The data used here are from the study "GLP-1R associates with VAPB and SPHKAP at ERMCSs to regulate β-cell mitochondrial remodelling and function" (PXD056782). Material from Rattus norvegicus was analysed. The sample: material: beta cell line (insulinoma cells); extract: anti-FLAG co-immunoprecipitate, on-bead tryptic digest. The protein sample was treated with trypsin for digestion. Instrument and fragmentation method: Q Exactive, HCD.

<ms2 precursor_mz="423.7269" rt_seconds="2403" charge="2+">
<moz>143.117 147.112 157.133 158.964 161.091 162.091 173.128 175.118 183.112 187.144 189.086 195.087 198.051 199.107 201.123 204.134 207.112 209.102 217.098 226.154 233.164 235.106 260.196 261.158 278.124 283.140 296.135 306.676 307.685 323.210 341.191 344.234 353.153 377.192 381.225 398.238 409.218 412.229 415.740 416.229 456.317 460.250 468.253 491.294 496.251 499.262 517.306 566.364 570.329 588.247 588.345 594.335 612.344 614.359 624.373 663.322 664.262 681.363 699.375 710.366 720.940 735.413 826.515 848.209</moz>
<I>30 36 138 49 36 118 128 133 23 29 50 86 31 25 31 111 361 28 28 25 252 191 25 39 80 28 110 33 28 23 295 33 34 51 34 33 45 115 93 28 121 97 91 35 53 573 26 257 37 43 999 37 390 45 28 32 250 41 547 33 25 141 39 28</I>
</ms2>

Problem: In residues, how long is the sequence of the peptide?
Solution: 8 residues.

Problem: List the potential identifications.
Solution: FSISAHGK
Chance of being right: 0.99
Other contenders: none

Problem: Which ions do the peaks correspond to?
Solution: 147.11 = y1, 204.13 = y2, 341.19 = y3, 412.23 = y4, 499.26 = y5, 612.34 = y6, 306.68 = y6²⁺, 699.38 = y7, 235.11 = b2, 594.34 = y6-H2O, 681.36 = y7-H2O, 217.10 = b2-H2O, 207.11 = a2, 278.12 = int SAH-H2O, 296.14 = int SAH, 353.15 = int SAHG, 409.22 = int ISAH

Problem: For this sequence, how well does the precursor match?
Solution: We calculate m/z 423.7271, so the error is -0.4 ppm.